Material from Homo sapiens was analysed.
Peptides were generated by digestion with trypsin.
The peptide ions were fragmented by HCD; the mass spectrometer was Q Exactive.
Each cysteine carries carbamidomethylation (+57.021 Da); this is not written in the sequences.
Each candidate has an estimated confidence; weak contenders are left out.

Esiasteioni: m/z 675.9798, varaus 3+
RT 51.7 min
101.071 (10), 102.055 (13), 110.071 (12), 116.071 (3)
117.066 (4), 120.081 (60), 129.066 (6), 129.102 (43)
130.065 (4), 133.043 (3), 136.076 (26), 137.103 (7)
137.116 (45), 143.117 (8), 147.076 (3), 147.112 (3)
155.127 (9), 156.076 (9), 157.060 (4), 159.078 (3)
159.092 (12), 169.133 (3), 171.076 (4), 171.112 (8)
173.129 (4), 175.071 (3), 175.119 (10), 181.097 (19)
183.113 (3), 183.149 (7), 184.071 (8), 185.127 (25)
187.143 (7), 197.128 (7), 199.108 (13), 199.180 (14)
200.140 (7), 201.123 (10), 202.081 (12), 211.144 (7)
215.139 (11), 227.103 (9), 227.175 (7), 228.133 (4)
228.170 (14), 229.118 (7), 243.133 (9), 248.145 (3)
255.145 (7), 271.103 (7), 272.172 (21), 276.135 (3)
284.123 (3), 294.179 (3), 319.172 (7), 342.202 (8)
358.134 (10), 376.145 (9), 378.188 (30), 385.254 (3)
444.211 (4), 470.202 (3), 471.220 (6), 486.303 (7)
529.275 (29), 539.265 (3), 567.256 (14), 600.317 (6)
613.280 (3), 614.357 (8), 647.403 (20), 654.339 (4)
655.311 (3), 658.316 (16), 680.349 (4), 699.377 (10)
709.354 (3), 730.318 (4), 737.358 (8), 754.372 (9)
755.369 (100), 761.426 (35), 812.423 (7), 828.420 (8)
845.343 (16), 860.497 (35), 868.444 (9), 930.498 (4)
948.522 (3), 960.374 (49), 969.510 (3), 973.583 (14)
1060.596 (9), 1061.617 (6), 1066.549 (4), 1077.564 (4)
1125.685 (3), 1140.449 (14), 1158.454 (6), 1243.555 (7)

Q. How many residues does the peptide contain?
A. Residues: 17.

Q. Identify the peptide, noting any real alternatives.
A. DR(+10)GPMYDDPTLPEGWTR(+10)
Conf.: 99%
Other contenders: none close

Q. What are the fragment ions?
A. {"y6": 755.369, "b8": 960.374, "y6++": 378.188, "y4": 529.275, "immonium Y": 136.076, "y1": 185.127, "y5": 658.316, "b7": 845.343, "b10-H2O": 1140.449, "b5": 567.256, "immonium E": 102.055, "immonium W": 159.092, "y7": 868.444, "y6-H2O": 737.358, "b6": 730.318, "y9": 1066.549, "y8": 969.510, "a5": 539.265, "int PEGW": 470.202, "int PEG": 284.123}

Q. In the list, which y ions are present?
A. y1, y4, y5, y6, y7, y8 and y9.

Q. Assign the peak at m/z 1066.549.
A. Peak at m/z 1066.549, assigned y9: the last 9 residues (PTLPEGWTR), charge 1+.

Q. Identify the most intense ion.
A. The ion observed at m/z 755.369 is y6. It represents the last 6 residues (PEGWTR), charge 1+.